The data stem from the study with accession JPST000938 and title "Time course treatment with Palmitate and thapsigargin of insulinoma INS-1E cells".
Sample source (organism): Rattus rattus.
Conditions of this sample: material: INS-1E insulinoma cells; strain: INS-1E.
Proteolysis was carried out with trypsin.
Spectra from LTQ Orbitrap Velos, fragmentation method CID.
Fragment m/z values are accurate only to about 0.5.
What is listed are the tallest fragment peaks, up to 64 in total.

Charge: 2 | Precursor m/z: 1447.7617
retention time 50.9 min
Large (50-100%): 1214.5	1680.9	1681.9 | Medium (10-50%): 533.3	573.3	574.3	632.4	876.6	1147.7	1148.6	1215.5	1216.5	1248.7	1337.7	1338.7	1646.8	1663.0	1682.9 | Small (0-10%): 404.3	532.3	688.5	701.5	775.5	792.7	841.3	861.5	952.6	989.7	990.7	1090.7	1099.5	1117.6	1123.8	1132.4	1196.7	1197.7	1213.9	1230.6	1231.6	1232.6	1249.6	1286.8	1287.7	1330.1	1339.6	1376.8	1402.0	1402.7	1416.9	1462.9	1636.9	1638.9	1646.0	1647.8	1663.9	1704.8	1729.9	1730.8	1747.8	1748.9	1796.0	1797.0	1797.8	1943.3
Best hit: [+304.2054]-VEVC[+57.0215]C[+57.0215]FDK[+304.2054]TGTLTSDSLVVR
Conf.: 0.99
Modified residues: an iTRAQ 8-plex tag on the N-terminus, carbamidomethylation on C4, carbamidomethylation on C5 and an iTRAQ 8-plex tag on K8
Formula: C110[13C]14H208N32[15N]2O40S2
Calculated mass: 2893.5139 Da
Explained intensity: 75%
Backbone bonds with an ion: 14 of 19
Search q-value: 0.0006
Source protein: Endoplasmic reticulum transmembrane helix translocase (Atp13a1, A6KAB6)
Residues: 521-540
Precursor neutral mass: 2893.509 Da
Residues the ladder does not order: S16-R20
Ions assigned: {"404.3": "b1", "533.3": "b2", "573.3": "y5", "574.3": "y5 M+1", "632.4": "b3", "688.5": "y6", "775.5": "y7", "876.6": "y8", "952.6": "b5", "989.7": "y9", "990.7": "y9 M+1", "1090.7": "y10", "1099.5": "b6", "1147.7": "y11", "1148.6": "y11 M+1", "1214.5": "b7", "1215.5": "b7 M+1", "1230.6": "y12-H2O", "1231.6": "y12-NH3", "1232.6": "y12-NH3 M+1", "1248.7": "y12", "1249.6": "y12 M+1", "1646.8": "b8", "1647.8": "b8 M+1", "1663.0": "y13-H2O", "1680.9": "y13", "1681.9": "y13 M+1", "1729.9": "b9-H2O", "1747.8": "b9", "1748.9": "b9 M+1", "1796.0": "y14", "1797.0": "y14 M+1"}